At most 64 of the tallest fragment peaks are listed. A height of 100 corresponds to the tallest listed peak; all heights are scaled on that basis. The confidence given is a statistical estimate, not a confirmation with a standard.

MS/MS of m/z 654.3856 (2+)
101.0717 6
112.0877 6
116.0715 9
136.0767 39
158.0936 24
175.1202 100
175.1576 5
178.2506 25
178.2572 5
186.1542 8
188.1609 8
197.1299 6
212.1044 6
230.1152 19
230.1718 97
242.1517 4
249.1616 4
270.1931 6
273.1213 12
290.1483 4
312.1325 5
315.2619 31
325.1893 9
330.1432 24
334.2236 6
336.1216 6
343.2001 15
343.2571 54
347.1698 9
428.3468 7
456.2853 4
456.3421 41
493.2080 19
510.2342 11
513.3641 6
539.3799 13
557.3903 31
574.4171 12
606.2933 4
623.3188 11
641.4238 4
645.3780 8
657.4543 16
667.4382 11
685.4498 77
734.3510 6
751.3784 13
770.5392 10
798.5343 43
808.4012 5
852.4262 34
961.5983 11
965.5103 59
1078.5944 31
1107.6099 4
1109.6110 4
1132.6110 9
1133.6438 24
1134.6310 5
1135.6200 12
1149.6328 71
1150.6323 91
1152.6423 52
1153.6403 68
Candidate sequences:
  (+229.16)-LLTQLYGDR, leaning
  (+229.16)-LITQLYGDR, doubtful
Leucine and isoleucine cannot be told apart here.
Observed mass: 1306.757 Da
Fragment ions (first sequence): Q immonium 101.0717; R-NH3 immonium 112.0877; Y immonium 136.0767; y1-NH3 158.0936; y1 175.1202; internal TQ-H2O 212.1044; internal TQ 230.1152; whole tag 230.1718; internal QL 242.1517; y2-NH3 273.1213; y2 290.1483; a1 315.2619; internal LTQ-H2O 325.1893; y3-NH3 330.1432; internal YGD 336.1216; internal LTQ 343.2001; b1 343.2571; y3 347.1698; a2 428.3468; internal LTQL 456.2853; b2 456.3421; y4-NH3 493.2080; y4 510.2342; b3-H2O 539.3799; b3 557.3903; y5-NH3 606.2933; y5 623.3188; precursor-H2O++ 645.3780; a4 657.4543; b4-H2O 667.4382; b4 685.4498; y6-NH3 734.3510; y6 751.3784; a5 770.5392; b5 798.5343; y7 852.4262; b6 961.5983; y8 965.5103; b8 1133.6438

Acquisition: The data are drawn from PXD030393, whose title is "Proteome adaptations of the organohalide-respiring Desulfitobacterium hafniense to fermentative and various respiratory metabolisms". The material is from Desulfitobacterium hafniense DCB-2. Experimental condition: strain: DCB-2; material: cells; extract: OFF-Gel peptide fraction; fraction: 03. The protein sample was treated with trypsin for digestion. Recorded with HCD fragmentation (instrument: Orbitrap Fusion Lumos).